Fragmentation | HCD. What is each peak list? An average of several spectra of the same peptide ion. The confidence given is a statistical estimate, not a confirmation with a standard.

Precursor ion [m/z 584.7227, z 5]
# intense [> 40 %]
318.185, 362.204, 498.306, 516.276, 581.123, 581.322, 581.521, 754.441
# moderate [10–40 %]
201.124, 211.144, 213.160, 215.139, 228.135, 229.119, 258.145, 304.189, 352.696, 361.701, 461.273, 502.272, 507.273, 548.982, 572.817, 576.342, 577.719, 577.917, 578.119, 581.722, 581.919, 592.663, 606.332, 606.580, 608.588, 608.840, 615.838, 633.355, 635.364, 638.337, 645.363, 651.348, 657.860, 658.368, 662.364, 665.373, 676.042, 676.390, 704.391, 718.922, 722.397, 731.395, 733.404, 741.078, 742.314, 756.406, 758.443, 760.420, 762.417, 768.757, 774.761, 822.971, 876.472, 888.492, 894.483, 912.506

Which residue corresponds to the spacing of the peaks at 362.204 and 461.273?
The peaks are 99.069 apart, matching valine (V) with residue mass 99.068.

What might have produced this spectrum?
IRLN[Deamidated]HSATHLMHAALRQVLGTHVSQK
P(correct): 99%
Competing matches: none in contention

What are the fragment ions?
internal LN[Deamidated]-CO at 201.124, internal VL at 213.160, internal QV at 228.135, internal LN[Deamidated] at 229.119, y2-NH3 at 258.145, b5^2 at 318.185, b6-H2O^2 at 352.696, b6^2 at 361.701, y3 at 362.204, y4 at 461.273, b4 at 498.306, b9-H2O^2 at 507.273, b9^2 at 516.276, y15^3 at 548.982, b10^2 at 572.817, precursor-H2O^5 at 581.123, precursor-NH3^5 at 581.322, precursor-NH3^5+i at 581.521, precursor-NH3^5+2i at 581.722, precursor-NH3^5+3i at 581.919, y16^3 at 592.663, b5 at 635.364, b11^2 at 638.337, b17^3 at 651.348, y18^3 at 676.042, b6-H2O at 704.391, y13^2 at 718.922, b6 at 722.397, y20^3 at 733.404, b20^3 at 741.078, y14^2 at 754.441, y7 at 756.406, y21^3 at 762.417, b21^3 at 774.761, y15^2 at 822.971, b8-H2O at 876.472, y16^2 at 888.492, b8 at 894.483

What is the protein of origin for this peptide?
Alanine--tRNA ligase (alaS, P00957), residues 560 to 585.